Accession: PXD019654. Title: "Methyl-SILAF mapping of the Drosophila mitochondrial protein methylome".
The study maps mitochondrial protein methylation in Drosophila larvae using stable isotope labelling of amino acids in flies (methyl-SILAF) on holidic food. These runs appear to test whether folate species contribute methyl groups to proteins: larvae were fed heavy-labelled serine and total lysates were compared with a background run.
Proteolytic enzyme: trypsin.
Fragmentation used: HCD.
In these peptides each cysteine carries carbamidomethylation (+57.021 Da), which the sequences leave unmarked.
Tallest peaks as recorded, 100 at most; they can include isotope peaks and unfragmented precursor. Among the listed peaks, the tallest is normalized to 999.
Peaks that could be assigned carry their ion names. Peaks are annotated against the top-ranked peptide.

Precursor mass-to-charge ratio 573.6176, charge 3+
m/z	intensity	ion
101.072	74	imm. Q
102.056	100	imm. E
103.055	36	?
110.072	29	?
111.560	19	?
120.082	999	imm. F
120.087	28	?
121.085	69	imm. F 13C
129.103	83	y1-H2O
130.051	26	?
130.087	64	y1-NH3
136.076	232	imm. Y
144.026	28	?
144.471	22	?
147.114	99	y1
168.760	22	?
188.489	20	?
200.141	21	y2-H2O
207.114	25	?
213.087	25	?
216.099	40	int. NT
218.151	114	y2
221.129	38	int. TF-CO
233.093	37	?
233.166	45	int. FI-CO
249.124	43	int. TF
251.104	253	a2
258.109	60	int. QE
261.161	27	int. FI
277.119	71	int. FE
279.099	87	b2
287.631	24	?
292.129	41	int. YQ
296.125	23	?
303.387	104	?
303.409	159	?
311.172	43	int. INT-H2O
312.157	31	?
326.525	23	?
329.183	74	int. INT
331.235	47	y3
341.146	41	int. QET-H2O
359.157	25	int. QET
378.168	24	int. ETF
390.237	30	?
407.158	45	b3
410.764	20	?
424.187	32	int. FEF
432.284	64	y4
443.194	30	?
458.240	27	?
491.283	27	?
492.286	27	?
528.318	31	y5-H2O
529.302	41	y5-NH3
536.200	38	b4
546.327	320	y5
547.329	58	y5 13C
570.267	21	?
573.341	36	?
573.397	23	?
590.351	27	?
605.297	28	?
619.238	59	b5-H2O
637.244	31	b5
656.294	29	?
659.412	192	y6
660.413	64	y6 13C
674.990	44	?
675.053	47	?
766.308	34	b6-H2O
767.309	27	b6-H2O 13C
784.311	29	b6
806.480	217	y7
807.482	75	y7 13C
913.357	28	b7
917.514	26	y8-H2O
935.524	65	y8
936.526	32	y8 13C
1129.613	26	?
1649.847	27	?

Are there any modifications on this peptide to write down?
Nope.

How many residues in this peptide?
14 residues long.

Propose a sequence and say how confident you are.
DYQETFEFINTLAK
Posterior probability: 0.99

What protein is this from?
Isocitrate dehydrogenase [NADP] (Idh, B7Z0E0), residues 452 to 465; it is shared, with other genes numbering 1.

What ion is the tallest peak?
The peak at m/z 120.082 is assigned to imm. F, which represents the immonium ion of phenylalanine.

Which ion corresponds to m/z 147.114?
At m/z 147.114 the ion is y1, which denotes the last residue (K), charge 1+.

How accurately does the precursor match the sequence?
The error is +6.4 ppm relative to the theoretical m/z of 573.6139.